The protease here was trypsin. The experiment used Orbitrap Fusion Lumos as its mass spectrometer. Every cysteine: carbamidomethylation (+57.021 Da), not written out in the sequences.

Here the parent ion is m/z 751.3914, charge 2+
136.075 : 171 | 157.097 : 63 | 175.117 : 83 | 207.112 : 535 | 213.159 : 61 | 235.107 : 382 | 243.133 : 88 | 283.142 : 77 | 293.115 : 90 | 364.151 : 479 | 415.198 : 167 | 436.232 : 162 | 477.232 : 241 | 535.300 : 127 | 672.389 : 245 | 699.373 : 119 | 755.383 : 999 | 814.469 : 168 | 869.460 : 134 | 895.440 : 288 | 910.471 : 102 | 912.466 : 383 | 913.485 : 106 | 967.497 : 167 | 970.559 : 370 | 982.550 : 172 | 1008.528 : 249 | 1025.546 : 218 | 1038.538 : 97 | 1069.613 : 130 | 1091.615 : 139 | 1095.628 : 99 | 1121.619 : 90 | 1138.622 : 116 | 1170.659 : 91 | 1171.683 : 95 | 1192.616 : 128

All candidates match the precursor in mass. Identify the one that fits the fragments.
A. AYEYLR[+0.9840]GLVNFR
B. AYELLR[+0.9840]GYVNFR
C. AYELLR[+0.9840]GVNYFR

B fits best. Compare the matched b and y ions: 7 for A, 11 for B and 8 for C.

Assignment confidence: 90%
Labelled peaks: 136.075 (Y immonium) | 175.117 (y1) | 207.112 (a2) | 235.107 (b2) | 243.133 (internal EL) | 293.115 (internal YE) | 364.151 (b3) | 436.232 (y3) | 477.232 (b4) | 535.300 (y4) | 755.383 (y6) | 895.440 (y7-NH3) | 912.466 (y7) | 967.497 (b8) | 1008.528 (y8-NH3) | 1025.546 (y8) | 1121.619 (y9-NH3) | 1138.622 (y9)